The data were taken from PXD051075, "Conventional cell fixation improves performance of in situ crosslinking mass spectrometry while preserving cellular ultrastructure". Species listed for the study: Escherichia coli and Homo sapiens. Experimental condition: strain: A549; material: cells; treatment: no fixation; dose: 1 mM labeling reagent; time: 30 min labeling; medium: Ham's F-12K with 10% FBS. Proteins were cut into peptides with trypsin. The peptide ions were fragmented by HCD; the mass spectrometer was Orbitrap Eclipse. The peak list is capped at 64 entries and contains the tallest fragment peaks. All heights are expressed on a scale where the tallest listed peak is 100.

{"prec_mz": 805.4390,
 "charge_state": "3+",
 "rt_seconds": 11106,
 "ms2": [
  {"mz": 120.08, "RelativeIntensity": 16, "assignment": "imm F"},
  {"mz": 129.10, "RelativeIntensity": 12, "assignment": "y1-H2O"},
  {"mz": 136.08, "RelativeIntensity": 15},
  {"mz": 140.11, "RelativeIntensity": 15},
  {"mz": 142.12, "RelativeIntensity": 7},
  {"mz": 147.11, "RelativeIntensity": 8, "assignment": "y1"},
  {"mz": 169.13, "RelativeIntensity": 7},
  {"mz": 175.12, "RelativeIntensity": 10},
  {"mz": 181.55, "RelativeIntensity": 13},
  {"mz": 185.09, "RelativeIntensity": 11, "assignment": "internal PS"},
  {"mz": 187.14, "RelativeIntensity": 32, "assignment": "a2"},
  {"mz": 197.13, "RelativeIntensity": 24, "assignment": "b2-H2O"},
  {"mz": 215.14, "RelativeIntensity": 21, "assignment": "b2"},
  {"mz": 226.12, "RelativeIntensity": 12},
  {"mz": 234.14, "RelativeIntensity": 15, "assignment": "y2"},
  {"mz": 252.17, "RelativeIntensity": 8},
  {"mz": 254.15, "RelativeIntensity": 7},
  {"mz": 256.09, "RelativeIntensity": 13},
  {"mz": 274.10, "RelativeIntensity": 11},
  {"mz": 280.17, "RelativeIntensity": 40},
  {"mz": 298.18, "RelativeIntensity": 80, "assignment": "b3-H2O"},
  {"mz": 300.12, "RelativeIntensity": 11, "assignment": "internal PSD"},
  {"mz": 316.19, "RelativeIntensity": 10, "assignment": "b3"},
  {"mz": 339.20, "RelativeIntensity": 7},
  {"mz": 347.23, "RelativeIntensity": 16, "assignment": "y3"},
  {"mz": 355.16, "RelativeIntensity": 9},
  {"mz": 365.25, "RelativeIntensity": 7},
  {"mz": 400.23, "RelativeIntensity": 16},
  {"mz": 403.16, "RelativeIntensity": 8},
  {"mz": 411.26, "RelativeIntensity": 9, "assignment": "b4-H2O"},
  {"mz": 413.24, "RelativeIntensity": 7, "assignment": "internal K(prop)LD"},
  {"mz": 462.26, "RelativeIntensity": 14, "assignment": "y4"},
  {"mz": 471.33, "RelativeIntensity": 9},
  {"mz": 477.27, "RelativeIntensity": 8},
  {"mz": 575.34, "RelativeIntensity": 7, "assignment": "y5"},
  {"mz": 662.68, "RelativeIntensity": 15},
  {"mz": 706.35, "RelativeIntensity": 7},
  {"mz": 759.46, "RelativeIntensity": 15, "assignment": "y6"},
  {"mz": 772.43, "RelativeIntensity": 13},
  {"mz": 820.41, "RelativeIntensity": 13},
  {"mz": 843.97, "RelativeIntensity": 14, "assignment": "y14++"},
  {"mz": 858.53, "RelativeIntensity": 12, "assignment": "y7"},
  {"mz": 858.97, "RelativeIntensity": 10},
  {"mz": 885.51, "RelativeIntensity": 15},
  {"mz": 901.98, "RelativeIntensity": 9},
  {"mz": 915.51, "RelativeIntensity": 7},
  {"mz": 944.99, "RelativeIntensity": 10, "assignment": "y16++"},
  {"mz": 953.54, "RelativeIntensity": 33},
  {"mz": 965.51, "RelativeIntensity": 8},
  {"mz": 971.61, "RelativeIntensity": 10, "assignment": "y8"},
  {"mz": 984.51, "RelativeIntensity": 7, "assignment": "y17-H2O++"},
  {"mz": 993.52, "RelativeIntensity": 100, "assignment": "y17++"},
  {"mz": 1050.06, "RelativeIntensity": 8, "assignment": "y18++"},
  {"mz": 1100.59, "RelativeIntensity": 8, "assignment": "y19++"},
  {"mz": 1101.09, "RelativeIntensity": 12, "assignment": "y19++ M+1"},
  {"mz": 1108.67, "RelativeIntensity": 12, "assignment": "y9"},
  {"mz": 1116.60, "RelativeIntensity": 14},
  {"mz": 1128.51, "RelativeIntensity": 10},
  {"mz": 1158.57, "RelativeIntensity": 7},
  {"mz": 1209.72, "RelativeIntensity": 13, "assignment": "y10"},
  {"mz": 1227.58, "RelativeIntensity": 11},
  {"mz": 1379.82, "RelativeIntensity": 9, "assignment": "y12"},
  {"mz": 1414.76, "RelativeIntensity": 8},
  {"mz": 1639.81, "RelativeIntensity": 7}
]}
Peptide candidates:
1. LTTLPSDFC(cam)GLTHLVK(prop)LDLSK | good, 90%
Mods: carbamidomethylation on C9 and propionylation on K16
Molecular formula: C109H180N26O33S
Monoisotopic mass: 2413.2927 Da
Bonds covered: 16 of 20
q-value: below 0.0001
Source protein: Leucine-rich repeat-containing protein 59 (LRRC59, Q96AG4)
Taxon: Homo sapiens
Neutral mass: 2413.295 Da